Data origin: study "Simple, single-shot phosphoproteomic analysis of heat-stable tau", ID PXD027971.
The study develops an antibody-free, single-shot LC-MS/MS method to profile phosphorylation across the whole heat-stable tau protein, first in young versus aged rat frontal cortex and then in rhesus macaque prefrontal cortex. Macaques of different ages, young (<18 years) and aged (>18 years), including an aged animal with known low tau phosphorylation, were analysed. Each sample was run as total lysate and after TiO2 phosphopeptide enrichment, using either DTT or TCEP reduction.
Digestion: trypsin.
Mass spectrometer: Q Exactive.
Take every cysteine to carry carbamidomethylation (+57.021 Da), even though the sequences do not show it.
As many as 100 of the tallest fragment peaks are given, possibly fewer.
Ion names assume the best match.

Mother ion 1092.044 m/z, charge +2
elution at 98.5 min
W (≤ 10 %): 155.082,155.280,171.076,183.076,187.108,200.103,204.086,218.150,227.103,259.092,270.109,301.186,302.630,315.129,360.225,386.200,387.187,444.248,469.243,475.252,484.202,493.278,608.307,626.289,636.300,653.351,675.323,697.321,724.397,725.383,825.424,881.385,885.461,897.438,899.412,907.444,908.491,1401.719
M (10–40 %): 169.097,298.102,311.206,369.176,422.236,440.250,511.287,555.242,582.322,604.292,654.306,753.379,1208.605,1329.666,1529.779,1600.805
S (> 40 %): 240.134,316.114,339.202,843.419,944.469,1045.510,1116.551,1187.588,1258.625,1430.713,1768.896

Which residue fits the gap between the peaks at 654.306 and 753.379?
The peaks are 99.073 apart, matching valine (V) with residue mass 99.068.

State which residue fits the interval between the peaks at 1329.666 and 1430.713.
For a gap of 101.047, the match is threonine (T), with residue mass 101.048.

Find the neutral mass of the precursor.
Taking the proton mass 1.00728 off the m/z and then multiplying by 2 gives 2182.073 Da.

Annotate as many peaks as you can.
843.419 y9 | 1430.713 y16 | 1187.588 y13 | 1116.551 y12 | 1258.625 y14 | 1045.510 y11 | 1768.896 y20 | 240.134 int(PAA) | 944.469 y10 | 339.202 int(VPAA) | 316.114 b3 | 1329.666 y15 | 1529.779 y17 | 298.102 b3-H2O | 369.176 int(PAAE) | 169.097 int(PA) | 654.306 b7 | 555.242 int(PAAEDA) | 440.250 int(PAAVT) | 604.292 y6 | 1600.805 y18 | 753.379 b8 | 511.287 int(PAAVTA) | 360.225 y4 | 484.202 int(PAAED) | 636.300 b7-H2O | 475.252 y5 | 218.150 y2 | 675.323 y7 | 725.383 a8 | 907.444 b10-H2O | 183.076 b2-H2O

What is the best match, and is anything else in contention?
Q(deam)ADVPAAVTAAAATTPAAEDAAAK - 99%

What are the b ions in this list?
b3, b7 and b8.

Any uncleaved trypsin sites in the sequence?
It has none.

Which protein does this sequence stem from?
Neuromodulin (EGK_11312, G7MKD0, Macaca mulatta), residues 204 to 227 (not unique: other genes encoding it, 1).

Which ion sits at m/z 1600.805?
Identity of m/z 1600.805: y18 - the last 18 residues (AVTAAAATTPAAEDAAAK), charge 1+.